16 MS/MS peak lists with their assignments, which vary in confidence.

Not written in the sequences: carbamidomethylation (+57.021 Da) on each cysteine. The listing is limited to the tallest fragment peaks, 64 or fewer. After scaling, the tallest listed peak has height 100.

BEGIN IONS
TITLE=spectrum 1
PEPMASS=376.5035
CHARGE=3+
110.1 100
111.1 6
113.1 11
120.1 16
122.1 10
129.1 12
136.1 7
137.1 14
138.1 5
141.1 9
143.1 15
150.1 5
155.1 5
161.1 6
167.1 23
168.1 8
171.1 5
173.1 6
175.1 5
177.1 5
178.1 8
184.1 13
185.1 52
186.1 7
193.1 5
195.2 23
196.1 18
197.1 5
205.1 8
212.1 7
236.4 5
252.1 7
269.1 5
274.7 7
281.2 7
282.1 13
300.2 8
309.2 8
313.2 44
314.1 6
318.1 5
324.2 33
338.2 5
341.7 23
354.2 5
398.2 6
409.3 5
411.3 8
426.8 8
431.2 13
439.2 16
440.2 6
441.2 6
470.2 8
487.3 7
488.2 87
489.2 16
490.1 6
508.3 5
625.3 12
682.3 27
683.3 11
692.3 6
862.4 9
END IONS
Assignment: M[+15.9949]GAGLGHGMDR[+10.0083]
ID confidence: firm
Modifications: oxidation on M1 and a heavy SILAC label on R11; Monoisotopic mass: 1126.4887 Da; Order taken from the database: M1-G2
Peak annotations: 110.1 immonium H; 120.1 a1; 167.1 y1-H2O or b4 2+; 177.1 a2; 185.1 y1; 205.1 b2; 252.1 b6 2+; 282.1 y2-H2O; 300.2 y2; 313.2 y5 2+; 341.7 y6 2+; 398.2 y7 2+; 426.8 y8 2+; 431.2 y3; 470.2 y4-H2O; 488.2 y4; 489.2 y4 isotope; 625.3 y5; 682.3 y6; 683.3 y6 isotope

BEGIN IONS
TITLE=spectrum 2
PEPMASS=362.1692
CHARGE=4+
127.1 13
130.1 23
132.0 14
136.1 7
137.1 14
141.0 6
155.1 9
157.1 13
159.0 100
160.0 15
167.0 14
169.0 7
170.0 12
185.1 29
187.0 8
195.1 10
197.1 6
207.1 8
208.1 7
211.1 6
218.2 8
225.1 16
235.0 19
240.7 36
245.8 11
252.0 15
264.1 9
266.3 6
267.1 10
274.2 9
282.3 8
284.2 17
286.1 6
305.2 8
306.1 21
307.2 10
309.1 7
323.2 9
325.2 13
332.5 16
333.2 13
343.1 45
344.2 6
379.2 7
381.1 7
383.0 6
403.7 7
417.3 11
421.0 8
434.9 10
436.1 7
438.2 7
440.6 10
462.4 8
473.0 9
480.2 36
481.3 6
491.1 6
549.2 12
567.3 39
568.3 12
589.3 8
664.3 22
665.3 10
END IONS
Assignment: ANHEGSWPSHGTR[+10.0083]
ID confidence: firm
Modifications: a heavy SILAC label on R13; Monoisotopic mass: 1444.6471 Da; Order taken from the database: A1-H3, E4-W7
Peak annotations: 159.0 immonium W; 169.0 b2-NH3; 185.1 y1; 240.7 y4 2+; 284.2 y5 2+ or y7 3+; 286.1 y2; 306.1 b3-NH3; 323.2 b3; 343.1 y3; 480.2 y4; 481.3 y4 isotope; 549.2 y5-H2O; 567.3 y5; 568.3 y5 isotope; 664.3 y6; 665.3 y6 isotope

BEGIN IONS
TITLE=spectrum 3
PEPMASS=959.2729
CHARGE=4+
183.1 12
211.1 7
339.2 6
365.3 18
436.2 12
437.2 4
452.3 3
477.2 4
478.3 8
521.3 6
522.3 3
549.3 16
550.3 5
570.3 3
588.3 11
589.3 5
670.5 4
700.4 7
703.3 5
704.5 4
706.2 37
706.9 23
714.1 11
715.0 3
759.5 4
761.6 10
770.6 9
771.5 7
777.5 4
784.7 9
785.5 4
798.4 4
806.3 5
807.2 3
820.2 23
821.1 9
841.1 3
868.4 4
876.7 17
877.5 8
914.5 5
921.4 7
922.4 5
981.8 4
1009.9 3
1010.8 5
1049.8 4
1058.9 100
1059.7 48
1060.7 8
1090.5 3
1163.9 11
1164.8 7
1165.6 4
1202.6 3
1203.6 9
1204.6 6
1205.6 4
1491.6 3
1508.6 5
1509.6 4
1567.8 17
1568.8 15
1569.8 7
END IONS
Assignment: none found

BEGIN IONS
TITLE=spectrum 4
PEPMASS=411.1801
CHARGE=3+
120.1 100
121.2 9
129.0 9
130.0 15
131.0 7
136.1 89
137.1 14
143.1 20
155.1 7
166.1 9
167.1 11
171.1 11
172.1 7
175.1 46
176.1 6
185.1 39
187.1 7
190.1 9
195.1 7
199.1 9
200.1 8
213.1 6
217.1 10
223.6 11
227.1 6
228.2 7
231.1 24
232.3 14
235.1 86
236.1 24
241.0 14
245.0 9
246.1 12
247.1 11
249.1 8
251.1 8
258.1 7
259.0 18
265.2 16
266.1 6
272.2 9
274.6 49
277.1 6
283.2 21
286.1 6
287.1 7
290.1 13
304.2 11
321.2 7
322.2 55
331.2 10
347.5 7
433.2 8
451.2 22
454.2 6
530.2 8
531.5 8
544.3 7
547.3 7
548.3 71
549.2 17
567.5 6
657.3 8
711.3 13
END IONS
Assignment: DFEEYPEHR[+10.0083]
ID confidence: firm
Modifications: a heavy SILAC label on R9; Monoisotopic mass: 1230.5181 Da; Order taken from the database: D1-E4
Peak annotations: 120.1 immonium F; 136.1 immonium Y; 167.1 y1-H2O; 185.1 y1; 235.1 a2; 274.6 y4 2+; 304.2 y2-H2O; 322.2 y2; 433.2 y3-H2O; 451.2 y3; 548.3 y4; 549.2 y4 isotope; 711.3 y5

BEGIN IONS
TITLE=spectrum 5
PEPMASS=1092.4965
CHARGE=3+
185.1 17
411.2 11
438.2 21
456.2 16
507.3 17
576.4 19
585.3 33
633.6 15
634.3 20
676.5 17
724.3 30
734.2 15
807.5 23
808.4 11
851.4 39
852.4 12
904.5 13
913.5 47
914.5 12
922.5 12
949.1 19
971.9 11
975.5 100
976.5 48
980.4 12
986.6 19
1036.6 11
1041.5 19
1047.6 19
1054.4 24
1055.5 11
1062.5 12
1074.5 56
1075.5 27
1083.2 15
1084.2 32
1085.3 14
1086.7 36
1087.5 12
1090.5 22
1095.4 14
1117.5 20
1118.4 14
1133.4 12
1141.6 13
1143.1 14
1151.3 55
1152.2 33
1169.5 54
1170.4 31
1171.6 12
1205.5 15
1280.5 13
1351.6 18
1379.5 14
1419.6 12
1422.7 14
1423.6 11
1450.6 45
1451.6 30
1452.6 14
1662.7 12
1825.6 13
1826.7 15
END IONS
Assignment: PER[+10.0083]DSEPFSNPLAPDGHDVDDPHSFHQSK[+8.0142]
ID confidence: firm
Modifications: a heavy SILAC label on R3 and a heavy SILAC label on K29; Monoisotopic mass: 3274.4671 Da; Order taken from the database: P1-E6, F8-N10, P11-L12, P14-D15, G16-H17, P22-F25, H26-S28
Peak annotations: 411.2 b7 2+; 507.3 y4; 585.3 b10 2+; 724.3 b6; 807.5 y14 2+; 851.4 y23 3+ or b16-H2O 2+; 904.5 y16-H2O 2+; 913.5 y16 2+; 949.1 y17 2+; 975.5 y8; 976.5 y8 isotope; 986.6 b18 2+; 1041.5 b28 3+; 1054.4 y19 2+ or y28-H2O 3+; 1086.7 prec-H2O 3+; 1090.5 y9; 1151.3 b21 2+; 1169.5 b10; 1170.4 b10 isotope; 1205.5 y10; 1351.6 a12; 1379.5 b12; 1419.6 y12; 1422.7 a13; 1450.6 b13; 1451.6 b13 isotope; 1662.7 b15

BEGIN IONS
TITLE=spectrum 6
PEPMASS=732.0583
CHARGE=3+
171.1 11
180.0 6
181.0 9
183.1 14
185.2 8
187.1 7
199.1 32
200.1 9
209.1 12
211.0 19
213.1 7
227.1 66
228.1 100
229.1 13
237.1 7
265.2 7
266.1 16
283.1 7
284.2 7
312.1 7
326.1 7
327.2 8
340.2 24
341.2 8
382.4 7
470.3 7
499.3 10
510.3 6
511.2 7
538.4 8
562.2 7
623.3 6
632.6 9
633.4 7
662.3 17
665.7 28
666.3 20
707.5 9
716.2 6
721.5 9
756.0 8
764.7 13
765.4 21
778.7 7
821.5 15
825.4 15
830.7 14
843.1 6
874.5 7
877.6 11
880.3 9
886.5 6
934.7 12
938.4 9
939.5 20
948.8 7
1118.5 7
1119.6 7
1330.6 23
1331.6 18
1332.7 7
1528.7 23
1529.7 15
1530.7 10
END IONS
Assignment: INVPELPTPDEDNK[+8.0142]LEVQK[+8.0142]
ID confidence: firm
Modifications: a heavy SILAC label on K14 and a heavy SILAC label on K19; Monoisotopic mass: 2193.1500 Da; Order taken from the database: I1-N2, P4-E5, P7-T8, P9-D10, E11-D12, N13-L15, E16-V17, Q18-K19
Peak annotations: 211.0 b2-NH3; 228.1 b2; 265.2 y2-H2O; 266.1 y2-NH3; 283.1 y2; 327.2 b3; 510.3 y13 3+; 511.2 y4; 623.3 y16 3+; 665.7 y11 2+; 666.3 b6; 707.5 y12-H2O 2+; 756.0 y13-H2O 2+; 764.7 y13 2+; 821.5 y14 2+; 874.5 y7; 934.7 y16 2+; 1118.5 y9; 1330.6 y11; 1331.6 y11 isotope; 1528.7 y13; 1529.7 y13 isotope

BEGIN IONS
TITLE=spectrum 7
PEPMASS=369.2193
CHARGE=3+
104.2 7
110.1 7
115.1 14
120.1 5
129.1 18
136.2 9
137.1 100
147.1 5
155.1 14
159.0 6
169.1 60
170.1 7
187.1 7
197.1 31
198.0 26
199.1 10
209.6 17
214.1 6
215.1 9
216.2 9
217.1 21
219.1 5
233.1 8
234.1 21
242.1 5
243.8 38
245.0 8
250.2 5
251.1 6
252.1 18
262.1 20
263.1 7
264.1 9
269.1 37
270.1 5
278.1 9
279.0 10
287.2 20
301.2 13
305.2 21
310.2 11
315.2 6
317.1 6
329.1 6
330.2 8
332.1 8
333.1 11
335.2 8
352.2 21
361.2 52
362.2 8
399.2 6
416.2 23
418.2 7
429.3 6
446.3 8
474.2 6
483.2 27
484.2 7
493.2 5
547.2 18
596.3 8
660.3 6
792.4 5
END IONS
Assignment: no peptide assigned

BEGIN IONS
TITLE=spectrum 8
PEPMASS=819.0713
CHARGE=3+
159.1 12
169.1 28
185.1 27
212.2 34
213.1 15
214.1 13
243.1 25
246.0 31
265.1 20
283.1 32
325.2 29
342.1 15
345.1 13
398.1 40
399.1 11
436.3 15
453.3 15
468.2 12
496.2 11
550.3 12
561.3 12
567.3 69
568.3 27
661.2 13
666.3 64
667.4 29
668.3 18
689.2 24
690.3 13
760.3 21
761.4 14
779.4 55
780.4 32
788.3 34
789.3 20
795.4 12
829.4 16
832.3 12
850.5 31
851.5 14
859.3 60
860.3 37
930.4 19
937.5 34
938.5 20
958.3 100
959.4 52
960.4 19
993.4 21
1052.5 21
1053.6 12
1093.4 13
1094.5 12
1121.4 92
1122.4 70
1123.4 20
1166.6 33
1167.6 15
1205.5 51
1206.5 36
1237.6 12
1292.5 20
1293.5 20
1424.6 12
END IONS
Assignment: YESGDHVAVYPANDSALVNQLGK[+8.0142]
ID confidence: firm
Modifications: a heavy SILAC label on K23; Monoisotopic mass: 2454.1907 Da; Order taken from the database: Y1-H6, G22-K23
Peak annotations: 212.2 y2; 265.1 a2; 325.2 y3; 345.1 b6 2+; 453.3 y4; 550.3 y5-NH3; 561.3 b10 2+; 567.3 y5; 568.3 y5 isotope; 661.2 a6; 666.3 y6; 667.4 y6 isotope; 689.2 b6; 690.3 b6 isotope; 760.3 a7 or b14 2+; 779.4 y7; 780.4 y7 isotope; 788.3 b7; 789.3 b7 isotope; 850.5 y8; 851.5 y8 isotope; 859.3 b8; 860.3 b8 isotope; 937.5 y9; 938.5 y9 isotope; 958.3 b9; 959.4 b9 isotope; 993.4 b19-NH3 2+ or b19-H2O 2+; 1052.5 y10; 1053.6 y10 isotope; 1093.4 a10; 1121.4 b10; 1122.4 b10 isotope; 1166.6 y11; 1167.6 y11 isotope; 1237.6 y12

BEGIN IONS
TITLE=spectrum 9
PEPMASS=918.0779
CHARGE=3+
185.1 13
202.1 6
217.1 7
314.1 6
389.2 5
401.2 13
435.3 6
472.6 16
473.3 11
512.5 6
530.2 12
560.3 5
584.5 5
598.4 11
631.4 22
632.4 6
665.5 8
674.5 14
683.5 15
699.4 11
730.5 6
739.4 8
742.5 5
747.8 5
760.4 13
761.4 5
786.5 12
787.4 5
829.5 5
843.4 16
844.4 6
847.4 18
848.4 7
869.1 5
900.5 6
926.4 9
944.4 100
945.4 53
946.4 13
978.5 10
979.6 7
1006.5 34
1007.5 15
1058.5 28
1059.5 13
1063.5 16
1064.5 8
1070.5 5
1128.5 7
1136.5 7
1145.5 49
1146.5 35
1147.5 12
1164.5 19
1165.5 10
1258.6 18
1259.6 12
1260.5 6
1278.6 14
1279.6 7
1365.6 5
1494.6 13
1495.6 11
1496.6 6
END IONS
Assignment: R[+10.0083]GPNYTSGYGTNSELSNPSETESER[+10.0083]
ID confidence: firm
Modifications: a heavy SILAC label on R1 and a heavy SILAC label on R25; Monoisotopic mass: 2751.2123 Da; Order taken from the database: R1-N4, S7-G8
Peak annotations: 185.1 y1; 314.1 y2; 401.2 y3; 435.3 b4; 472.6 y8 2+; 530.2 y4; 598.4 b5; 631.4 y5; 632.4 y5 isotope; 674.5 b13-H2O 2+; 683.5 b13 2+; 699.4 b6; 742.5 y6-H2O; 747.8 b14 2+; 760.4 y6; 761.4 y6 isotope; 786.5 b7 or y14-NH3 2+; 829.5 y7-H2O; 843.4 b8; 844.4 b8 isotope; 847.4 y7; 848.4 y7 isotope; 926.4 y8-H2O; 944.4 y8; 945.4 y8 isotope; 978.5 a9; 1006.5 b9; 1007.5 b9 isotope; 1058.5 y9; 1059.5 y9 isotope; 1063.5 b10; 1064.5 b10 isotope; 1128.5 y10-NH3; 1136.5 a11; 1145.5 y10; 1146.5 y10 isotope; 1164.5 b11; 1165.5 b11 isotope; 1258.6 y11; 1259.6 y11 isotope; 1278.6 b12; 1279.6 b12 isotope; 1365.6 b13; 1494.6 b14; 1495.6 b14 isotope

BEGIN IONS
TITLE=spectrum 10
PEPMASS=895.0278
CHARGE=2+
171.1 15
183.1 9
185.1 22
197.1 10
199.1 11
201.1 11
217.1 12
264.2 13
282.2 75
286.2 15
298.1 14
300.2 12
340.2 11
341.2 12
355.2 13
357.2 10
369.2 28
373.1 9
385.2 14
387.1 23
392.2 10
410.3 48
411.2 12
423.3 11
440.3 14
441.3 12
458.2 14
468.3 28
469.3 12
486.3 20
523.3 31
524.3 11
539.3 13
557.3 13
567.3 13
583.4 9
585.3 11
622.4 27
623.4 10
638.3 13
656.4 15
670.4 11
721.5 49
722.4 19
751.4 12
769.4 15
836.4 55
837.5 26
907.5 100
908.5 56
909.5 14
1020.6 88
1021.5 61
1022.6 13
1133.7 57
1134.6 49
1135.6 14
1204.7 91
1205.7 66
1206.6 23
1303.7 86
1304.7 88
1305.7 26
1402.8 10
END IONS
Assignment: GLDTVVALLADVVLQPR[+10.0083]
ID confidence: firm
Modifications: a heavy SILAC label on R17; Monoisotopic mass: 1788.0385 Da; Order taken from the database: G1-L2
Peak annotations: 171.1 b2; 185.1 y1; 264.2 y2-H2O; 282.2 y2; 286.2 b3; 369.2 b4-H2O; 387.1 b4; 392.2 y3-H2O; 410.3 y3; 411.2 y3 isotope; 458.2 a5; 468.3 b5-H2O; 469.3 b5-H2O isotope; 486.3 b5; 523.3 y4; 524.3 y4 isotope; 557.3 a6; 567.3 b6-H2O; 585.3 b6; 622.4 y5; 623.4 y5 isotope; 638.3 b7-H2O; 656.4 b7; 721.5 y6; 722.4 y6 isotope; 751.4 b8-H2O; 769.4 b8; 836.4 y7; 837.5 y7 isotope; 907.5 y8; 908.5 y8 isotope; 1020.6 y9; 1021.5 y9 isotope; 1133.7 y10; 1134.6 y10 isotope; 1204.7 y11; 1205.7 y11 isotope; 1303.7 y12; 1304.7 y12 isotope; 1402.8 y13

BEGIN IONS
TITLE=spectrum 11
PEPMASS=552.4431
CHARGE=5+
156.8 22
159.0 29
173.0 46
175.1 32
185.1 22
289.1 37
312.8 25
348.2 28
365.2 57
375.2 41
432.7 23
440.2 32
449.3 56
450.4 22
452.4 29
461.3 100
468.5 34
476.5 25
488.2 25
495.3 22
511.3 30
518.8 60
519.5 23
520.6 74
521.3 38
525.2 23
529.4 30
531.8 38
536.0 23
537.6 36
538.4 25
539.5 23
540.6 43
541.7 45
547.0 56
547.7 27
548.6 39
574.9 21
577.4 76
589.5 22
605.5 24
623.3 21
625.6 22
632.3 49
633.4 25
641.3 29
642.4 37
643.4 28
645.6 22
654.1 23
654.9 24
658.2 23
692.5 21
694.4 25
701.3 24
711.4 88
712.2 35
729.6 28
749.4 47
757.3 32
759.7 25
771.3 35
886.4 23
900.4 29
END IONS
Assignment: SALEDK[+8.0142]ER[+10.0083]DEDDEDGDGDGDGATGK[+8.0142]K[+8.0142]
ID confidence: firm
Modifications: a heavy SILAC label on K6, a heavy SILAC label on R8, a heavy SILAC label on K25 and a heavy SILAC label on K26; Monoisotopic mass: 2757.1787 Da; Order taken from the database: S1-A2, L3-D9, E10-D12, E13-D18, G24-K26
Peak annotations: 159.0 b2; 348.2 y3; 449.3 y4; 450.4 y4 isotope; 488.2 a5; 520.6 y5; 531.8 b9 2+; 577.4 y6; 654.1 b11 2+ or y19-H2O 3+; 692.5 y7; 711.4 b12 2+; 749.4 y8

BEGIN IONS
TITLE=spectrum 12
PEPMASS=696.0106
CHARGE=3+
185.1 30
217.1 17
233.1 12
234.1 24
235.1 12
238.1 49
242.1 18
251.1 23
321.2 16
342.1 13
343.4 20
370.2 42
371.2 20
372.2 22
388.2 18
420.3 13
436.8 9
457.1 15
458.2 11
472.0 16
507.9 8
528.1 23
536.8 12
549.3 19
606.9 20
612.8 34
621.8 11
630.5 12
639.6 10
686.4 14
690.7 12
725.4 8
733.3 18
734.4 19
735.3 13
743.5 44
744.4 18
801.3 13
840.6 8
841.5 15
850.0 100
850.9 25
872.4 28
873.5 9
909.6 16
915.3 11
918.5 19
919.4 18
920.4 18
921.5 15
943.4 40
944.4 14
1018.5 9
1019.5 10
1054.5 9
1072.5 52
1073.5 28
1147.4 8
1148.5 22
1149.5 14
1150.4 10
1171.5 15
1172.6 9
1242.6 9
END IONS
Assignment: NK[+8.0142]HPDEDAVEAEGHEVK[+8.0142]R[+10.0083]
ID confidence: firm
Modifications: a heavy SILAC label on K2, a heavy SILAC label on K17 and a heavy SILAC label on R18; Monoisotopic mass: 2085.0086 Da; Order taken from the database: N1-K2, D5-D7
Peak annotations: 185.1 y1; 233.1 b2-H2O; 234.1 b2-NH3; 251.1 b2; 321.2 y2; 370.2 b3-H2O; 372.2 y6 2+; 388.2 b3; 420.3 y3; 436.8 y7 2+; 507.9 b9 2+; 536.8 y9 2+; 549.3 y4; 612.8 y16 3+ or y11-H2O 2+; 621.8 y11 2+; 686.4 y5; 725.4 y6-H2O; 743.5 y6; 744.4 y6 isotope; 801.3 y14 2+; 850.0 y15 2+; 872.4 y7; 873.5 y7 isotope; 915.3 b8; 918.5 y16 2+; 943.4 y8; 944.4 y8 isotope; 1054.5 y9-H2O; 1072.5 y9; 1073.5 y9 isotope; 1171.5 y10; 1172.6 y10 isotope; 1242.6 y11

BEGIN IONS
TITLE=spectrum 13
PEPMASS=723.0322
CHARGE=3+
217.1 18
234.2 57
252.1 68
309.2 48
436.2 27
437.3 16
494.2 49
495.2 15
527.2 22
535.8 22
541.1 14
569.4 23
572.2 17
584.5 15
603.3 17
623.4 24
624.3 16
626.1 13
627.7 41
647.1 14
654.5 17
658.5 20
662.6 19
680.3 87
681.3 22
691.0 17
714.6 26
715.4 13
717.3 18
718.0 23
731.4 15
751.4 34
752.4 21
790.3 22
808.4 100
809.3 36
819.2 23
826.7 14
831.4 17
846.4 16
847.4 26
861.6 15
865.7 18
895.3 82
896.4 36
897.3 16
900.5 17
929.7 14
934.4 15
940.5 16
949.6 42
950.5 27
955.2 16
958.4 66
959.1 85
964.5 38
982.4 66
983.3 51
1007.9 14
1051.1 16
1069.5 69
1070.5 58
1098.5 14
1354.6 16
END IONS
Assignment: K[+8.0142]DPSK[+8.0142]NQGGGLSSSGAGEGQGPK[+8.0142]
ID confidence: firm
Modifications: a heavy SILAC label on K1, a heavy SILAC label on K5 and a heavy SILAC label on K23; Monoisotopic mass: 2166.0727 Da; Order taken from the database: K1-S4, N6-L11, G21-K23
Peak annotations: 234.2 y2-H2O; 252.1 y2 or b2; 309.2 y3; 436.2 b4; 437.3 y4; 494.2 y5; 495.2 y5 isotope; 572.2 b5; 584.5 b12-H2O 2+; 623.4 y6; 680.3 y7; 681.3 y7 isotope; 717.3 prec-H2O 3+; 751.4 y8; 752.4 y8 isotope; 808.4 y9; 809.3 y9 isotope; 895.3 y10; 896.4 y10 isotope; 900.5 a9; 949.6 b21-H2O 2+ or y21-H2O 2+; 958.4 b21 2+ or y21 2+; 982.4 y11; 983.3 y11 isotope; 1069.5 y12; 1070.5 y12 isotope; 1098.5 b11

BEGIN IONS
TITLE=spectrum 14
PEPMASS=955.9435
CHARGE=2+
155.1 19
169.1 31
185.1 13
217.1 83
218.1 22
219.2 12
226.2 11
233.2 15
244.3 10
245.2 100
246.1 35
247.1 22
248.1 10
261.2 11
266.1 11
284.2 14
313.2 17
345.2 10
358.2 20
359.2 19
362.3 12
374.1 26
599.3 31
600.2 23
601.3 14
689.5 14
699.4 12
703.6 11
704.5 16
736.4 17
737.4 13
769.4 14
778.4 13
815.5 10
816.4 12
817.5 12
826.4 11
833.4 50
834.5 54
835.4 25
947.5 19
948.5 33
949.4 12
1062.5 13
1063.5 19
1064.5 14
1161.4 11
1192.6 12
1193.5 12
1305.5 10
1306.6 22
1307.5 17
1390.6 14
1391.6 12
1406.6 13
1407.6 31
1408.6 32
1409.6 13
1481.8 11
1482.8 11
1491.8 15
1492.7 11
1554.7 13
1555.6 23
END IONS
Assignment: IMLFTNEDNPHGNDSAK[+8.0142]
ID confidence: firm
Modifications: a heavy SILAC label on K17; Monoisotopic mass: 1909.8720 Da; Order taken from the database: I1-M2, N6-E7, D8-N9, G12-D14
Peak annotations: 155.1 y1; 217.1 a2; 226.2 y2; 245.2 b2; 313.2 y3; 358.2 b3; 599.3 y6; 736.4 y7; 815.5 y8-H2O; 816.4 y8-NH3; 833.4 y8; 1062.5 y10; 1305.5 y12; 1406.6 y13

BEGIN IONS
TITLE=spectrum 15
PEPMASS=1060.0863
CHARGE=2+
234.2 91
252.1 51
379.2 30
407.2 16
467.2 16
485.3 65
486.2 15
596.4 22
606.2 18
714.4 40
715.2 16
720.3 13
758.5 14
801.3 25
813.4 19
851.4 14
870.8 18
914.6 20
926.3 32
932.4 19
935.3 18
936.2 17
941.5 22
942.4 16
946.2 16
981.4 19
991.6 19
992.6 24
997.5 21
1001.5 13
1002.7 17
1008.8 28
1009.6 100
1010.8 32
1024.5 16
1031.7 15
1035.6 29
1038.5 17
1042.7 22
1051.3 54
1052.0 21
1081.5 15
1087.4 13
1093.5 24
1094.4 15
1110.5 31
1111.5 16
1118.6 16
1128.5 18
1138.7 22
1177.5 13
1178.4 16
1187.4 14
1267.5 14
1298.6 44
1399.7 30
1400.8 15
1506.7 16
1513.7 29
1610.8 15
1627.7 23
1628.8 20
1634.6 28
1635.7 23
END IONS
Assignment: IK[+8.0142]ELNNTCEPVVTQPK[+8.0142]PK[+8.0142]
ID confidence: firm
Modifications: a heavy SILAC label on K2, a heavy SILAC label on K16 and a heavy SILAC label on K18; Monoisotopic mass: 2118.1569 Da; Order taken from the database: I1-E3, P10-V11, P15-K16, P17-K18
Peak annotations: 234.2 y2-H2O; 252.1 y2; 379.2 b3; 467.2 y4-H2O; 485.3 y4; 486.2 y4 isotope; 606.2 b5; 714.4 y6; 715.2 y6 isotope; 720.3 b6; 813.4 y7; 981.4 b8; 992.6 y9-NH3; 1009.6 y9; 1010.8 y9 isotope; 1051.3 prec-H2O 2+; 1093.5 b9-NH3; 1094.4 b9-NH3 isotope; 1110.5 b9; 1111.5 b9 isotope; 1138.7 y10; 1298.6 y11; 1399.7 y12; 1400.8 y12 isotope; 1506.7 b13; 1513.7 y13; 1627.7 y14; 1628.8 y14 isotope

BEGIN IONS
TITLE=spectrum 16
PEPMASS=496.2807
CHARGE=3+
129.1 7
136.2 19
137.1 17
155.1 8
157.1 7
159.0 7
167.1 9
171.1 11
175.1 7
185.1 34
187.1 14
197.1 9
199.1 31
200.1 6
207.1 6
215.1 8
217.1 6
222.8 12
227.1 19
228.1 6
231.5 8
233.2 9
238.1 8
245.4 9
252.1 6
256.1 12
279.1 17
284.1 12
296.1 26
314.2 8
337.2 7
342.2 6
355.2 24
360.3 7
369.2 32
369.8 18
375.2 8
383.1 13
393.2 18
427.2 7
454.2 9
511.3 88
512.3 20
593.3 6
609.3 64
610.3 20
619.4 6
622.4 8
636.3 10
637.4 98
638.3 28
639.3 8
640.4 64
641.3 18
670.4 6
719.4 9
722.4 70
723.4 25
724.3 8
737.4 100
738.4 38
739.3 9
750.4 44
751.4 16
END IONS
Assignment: ER[+10.0083]PPFIPEGVVAR[+10.0083]
ID confidence: firm
Modifications: a heavy SILAC label on R2 and a heavy SILAC label on R13; Monoisotopic mass: 1485.8207 Da; Order taken from the database: E1-R2, P4-F5
Peak annotations: 167.1 y1-H2O; 185.1 y1; 197.1 b3 2+; 238.1 y2-H2O; 256.1 y2; 279.1 b2-NH3; 296.1 b2; 337.2 y3-H2O; 355.2 y3; 360.3 y7-H2O 2+; 369.2 y7 2+; 375.2 b3-H2O; 393.2 b3; 454.2 y4; 511.3 y5; 512.3 y5 isotope; 609.3 a5; 619.4 b5-H2O; 622.4 y6-H2O; 637.4 b5; 638.3 b5 isotope; 640.4 y6; 641.3 y6 isotope; 670.4 y12-H2O 2+; 719.4 y7-H2O; 737.4 y7; 738.4 y7 isotope; 750.4 b6; 751.4 b6 isotope

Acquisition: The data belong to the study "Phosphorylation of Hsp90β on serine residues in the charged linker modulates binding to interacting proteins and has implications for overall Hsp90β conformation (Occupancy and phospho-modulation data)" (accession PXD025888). Sample from Homo sapiens. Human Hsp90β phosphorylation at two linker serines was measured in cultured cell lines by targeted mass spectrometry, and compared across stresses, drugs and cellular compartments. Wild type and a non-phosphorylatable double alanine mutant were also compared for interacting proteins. Source instrument: Orbitrap Fusion. Fragment masses are of low resolution, good to about 0.5 m/z.